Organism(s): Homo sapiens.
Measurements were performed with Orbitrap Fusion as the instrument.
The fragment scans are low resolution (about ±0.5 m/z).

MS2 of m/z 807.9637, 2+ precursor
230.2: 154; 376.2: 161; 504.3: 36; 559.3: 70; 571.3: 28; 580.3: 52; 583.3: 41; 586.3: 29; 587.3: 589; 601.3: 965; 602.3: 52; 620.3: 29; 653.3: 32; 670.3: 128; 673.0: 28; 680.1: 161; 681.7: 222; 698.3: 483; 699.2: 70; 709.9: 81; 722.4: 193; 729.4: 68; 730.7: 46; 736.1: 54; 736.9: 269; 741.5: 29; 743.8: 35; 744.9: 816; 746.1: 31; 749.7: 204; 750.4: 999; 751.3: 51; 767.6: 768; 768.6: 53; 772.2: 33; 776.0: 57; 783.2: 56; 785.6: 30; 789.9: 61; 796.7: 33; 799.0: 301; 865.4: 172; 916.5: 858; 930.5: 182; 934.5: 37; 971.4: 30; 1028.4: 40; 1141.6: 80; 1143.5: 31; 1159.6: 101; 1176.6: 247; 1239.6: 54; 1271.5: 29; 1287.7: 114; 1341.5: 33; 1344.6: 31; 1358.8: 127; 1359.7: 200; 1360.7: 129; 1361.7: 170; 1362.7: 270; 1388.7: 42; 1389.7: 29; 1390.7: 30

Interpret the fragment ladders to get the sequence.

The precursor appears at m/z 807.9637 with charge 2+; its neutral mass is 1613.913 Da.

Stepping through the y ions from the C-terminus, beginning from water plus a proton (19.018):
y1 376.2: +357.2 = K(+229.16)
y2 504.3: +128.1 = Q
y3 601.3: +97.0 = P
y5 865.4: +264.1 = possibly T + Y (order not shown)
y6 1028.4: +163.0 = Y
Beyond the last y ion, up to the whole peptide (MH+): 586.5 = K(+229.16) with the terminal +229.16

b-ion ladder, read starting at the N-terminus, from a single proton (1.007):
b1 587.3: +586.3 = K(+229.16) with the terminal +229.16
b2 750.4: +163.1 = Y
b(n) 1239.6: +489.2 = a gap of unknown composition
Interval from the last b ion to the full peptide (MH+ less H2O): 357.3 = K(+229.16)

That gives [+229.1629]-K[+229.1629]Y(264.1 Da)PQK[+229.1629]; these steps do not settle the rest.

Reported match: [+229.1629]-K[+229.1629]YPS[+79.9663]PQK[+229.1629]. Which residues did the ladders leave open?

264.1: PS[+79.9663], 264.051 by calculation
Peptide mass: 1613.915 Da (calculated).

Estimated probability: 99%
Marked peaks: 376.2: y1, 504.3: y2, 559.3: a1, 571.3: b6-H3PO4++, 583.3: y3-H2O, 587.3: b1, 601.3: y3, 602.3: y3 isotope, 620.3: b6++, 670.3: y4-H3PO4, 722.4: a2, 750.4: b2, 799.0: precursor-H2O++, 865.4: y5, 916.5: b4-H3PO4, 930.5: y6-H3PO4, 1028.4: y6, 1141.6: b6-H3PO4, 1239.6: b6